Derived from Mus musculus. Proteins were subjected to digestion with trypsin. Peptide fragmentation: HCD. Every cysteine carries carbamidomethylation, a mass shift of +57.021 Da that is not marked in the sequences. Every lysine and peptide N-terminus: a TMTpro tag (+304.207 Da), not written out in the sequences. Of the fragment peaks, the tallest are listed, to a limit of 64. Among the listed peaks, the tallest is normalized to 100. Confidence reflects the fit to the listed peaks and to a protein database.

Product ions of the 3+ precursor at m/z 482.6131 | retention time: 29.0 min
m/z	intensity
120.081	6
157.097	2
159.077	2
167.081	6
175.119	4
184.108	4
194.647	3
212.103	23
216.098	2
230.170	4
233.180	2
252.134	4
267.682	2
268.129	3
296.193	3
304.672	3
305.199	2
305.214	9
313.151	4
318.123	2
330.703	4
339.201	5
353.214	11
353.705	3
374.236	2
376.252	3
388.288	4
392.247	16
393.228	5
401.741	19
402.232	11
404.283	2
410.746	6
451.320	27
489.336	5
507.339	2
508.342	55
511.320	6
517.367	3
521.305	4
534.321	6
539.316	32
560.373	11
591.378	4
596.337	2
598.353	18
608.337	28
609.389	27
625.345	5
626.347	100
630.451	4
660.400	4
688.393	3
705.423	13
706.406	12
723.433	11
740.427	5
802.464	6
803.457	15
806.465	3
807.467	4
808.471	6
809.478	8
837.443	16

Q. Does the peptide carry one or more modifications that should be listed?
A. No, nothing to report.

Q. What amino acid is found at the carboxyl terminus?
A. That is lysine (K).

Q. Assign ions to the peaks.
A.
* 451.320 = y1 +K
* 508.342 = y2 +G
* 609.389 = y3 +T
* 305.199 = y3(2+)
* 723.433 = y4 +N
* 410.746 = y5(2+) +P
* 392.247 = b1 +S
* 539.316 = b2 +F
* 626.347 = b3 +S
* 837.443 = b5 +PN
* 591.378 = y3-18
* 296.193 = y3-18(2+)
* 705.423 = y4-18
* 706.406 = y4-17
* 353.214 = y4-18(2+)
* 353.705 = y4-17(2+)
* 803.457 = y5-17
* 401.741 = y5-18(2+)
* 402.232 = y5-17(2+)
* 521.305 = b2-18
* 608.337 = b3-18
* 511.320 = a2
* 598.353 = a3
* 159.077 = int. TG
* 184.108 = int. PN-28
* 212.103 = int. PN
* 216.098 = int. NT
* 313.151 = int. PNT
* 120.081 = Imm-F
* 305.214 = cleaved tag

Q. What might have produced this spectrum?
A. {"SFSPNTGK": "confident, 99%"}

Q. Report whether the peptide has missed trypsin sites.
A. There are none.